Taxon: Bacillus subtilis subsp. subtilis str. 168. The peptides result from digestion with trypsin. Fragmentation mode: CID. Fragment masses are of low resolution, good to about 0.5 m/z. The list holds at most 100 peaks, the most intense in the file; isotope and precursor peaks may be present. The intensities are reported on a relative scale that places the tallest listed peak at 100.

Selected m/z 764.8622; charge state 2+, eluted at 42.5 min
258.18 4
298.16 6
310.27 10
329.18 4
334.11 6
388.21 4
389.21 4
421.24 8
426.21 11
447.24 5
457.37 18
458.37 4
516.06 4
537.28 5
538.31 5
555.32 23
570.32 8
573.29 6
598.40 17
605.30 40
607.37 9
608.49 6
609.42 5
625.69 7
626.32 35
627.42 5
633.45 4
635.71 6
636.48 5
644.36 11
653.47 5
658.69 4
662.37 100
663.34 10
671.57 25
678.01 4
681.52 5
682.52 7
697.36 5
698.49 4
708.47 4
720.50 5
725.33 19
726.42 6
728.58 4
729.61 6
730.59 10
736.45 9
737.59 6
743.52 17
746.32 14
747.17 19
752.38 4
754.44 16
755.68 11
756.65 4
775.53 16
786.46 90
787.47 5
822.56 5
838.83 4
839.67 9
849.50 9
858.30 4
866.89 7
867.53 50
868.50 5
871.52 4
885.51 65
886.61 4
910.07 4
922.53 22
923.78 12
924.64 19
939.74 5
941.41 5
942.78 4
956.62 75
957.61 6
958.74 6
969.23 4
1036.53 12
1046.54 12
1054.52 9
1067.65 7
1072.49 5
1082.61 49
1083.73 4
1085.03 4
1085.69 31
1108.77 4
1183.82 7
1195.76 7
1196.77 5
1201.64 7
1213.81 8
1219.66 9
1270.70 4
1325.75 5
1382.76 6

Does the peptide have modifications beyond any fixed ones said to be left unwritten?
No, there is none to report.

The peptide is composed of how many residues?
Its length is 13 residues.

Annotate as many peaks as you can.
mz,ion
310.27,y(2) +YK
457.37,y(3) +F
570.32,y(4) +L
671.57,y(5) +T
786.46,y(6) +D
885.51,y(7) +V
956.62,y(8) +A
1085.69,y(9) +E
1213.81,y(10) +Q
607.37,y(10)^2+
573.29,b(5)
644.36,b(6) +A
743.52,b(7) +V
1072.49,b(10) +DTL
1219.66,b(11) +F
653.47,y(5)-H2O
1067.65,y(9)-H2O
1195.76,y(10)-H2O
598.40,y(10)-H2O^2+
1325.75,y(11)-NH3
298.16,b(3)-H2O
426.21,b(4)-H2O
555.32,b(5)-H2O
626.32,b(6)-H2O
725.33,b(7)-H2O
941.41,b(9)-H2O
1054.52,b(10)-H2O
1201.64,b(11)-H2O
458.37,y(3) iso1
787.47,y(6) iso1
886.61,y(7) iso1
957.61,y(8) iso1

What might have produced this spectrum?
EGEQEAVDTLFYK (firm)